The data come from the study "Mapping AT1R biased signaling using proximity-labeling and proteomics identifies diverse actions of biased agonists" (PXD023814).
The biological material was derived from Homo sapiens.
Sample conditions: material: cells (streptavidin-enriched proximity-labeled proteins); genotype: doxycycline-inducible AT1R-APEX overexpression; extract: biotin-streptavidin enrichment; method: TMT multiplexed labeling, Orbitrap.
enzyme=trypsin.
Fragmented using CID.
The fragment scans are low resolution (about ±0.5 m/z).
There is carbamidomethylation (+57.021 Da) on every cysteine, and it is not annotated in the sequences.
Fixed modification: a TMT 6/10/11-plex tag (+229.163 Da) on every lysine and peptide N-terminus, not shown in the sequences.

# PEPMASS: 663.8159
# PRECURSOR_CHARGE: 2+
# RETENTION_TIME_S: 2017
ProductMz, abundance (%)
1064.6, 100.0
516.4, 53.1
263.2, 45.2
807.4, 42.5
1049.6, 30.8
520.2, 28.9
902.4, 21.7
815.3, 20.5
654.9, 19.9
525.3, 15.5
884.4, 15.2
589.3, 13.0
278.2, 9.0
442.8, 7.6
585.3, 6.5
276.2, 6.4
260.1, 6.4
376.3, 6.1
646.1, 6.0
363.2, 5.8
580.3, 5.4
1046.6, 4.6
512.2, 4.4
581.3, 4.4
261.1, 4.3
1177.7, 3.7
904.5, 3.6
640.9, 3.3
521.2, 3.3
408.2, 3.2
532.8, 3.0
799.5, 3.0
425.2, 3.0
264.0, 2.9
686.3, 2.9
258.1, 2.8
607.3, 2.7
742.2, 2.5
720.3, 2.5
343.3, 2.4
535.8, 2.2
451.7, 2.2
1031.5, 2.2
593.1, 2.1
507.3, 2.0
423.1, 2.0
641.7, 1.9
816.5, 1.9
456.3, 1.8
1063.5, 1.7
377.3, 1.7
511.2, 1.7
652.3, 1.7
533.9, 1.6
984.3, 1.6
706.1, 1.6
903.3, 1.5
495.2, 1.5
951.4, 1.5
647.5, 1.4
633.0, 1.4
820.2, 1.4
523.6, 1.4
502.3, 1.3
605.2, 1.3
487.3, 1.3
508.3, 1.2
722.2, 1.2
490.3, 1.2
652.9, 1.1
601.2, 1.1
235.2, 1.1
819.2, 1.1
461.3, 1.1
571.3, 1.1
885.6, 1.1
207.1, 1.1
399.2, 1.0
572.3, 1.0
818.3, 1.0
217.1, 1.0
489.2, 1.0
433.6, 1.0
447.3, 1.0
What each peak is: 263.2: y2, 520.2: y4, 607.3: y5, 343.3: b1, 720.3: b4, 807.4: b5, 904.5: b6, 1064.6: b7, 589.3: y5-H2O, 1046.6: b7-H2O, 654.9: precursor-H2O++, 521.2: y4 13C
Leading candidate: IFDDSPCPF
Confidence in the match: 99%
Molecular formula: C58[13C]4H88N11[15N]O18S; Precursor mass error: +0.6 ppm; Taxon: Homo sapiens; Neutral mass: 1325.617 Da; Residues the ladder does not order: F2-D4, P8-F9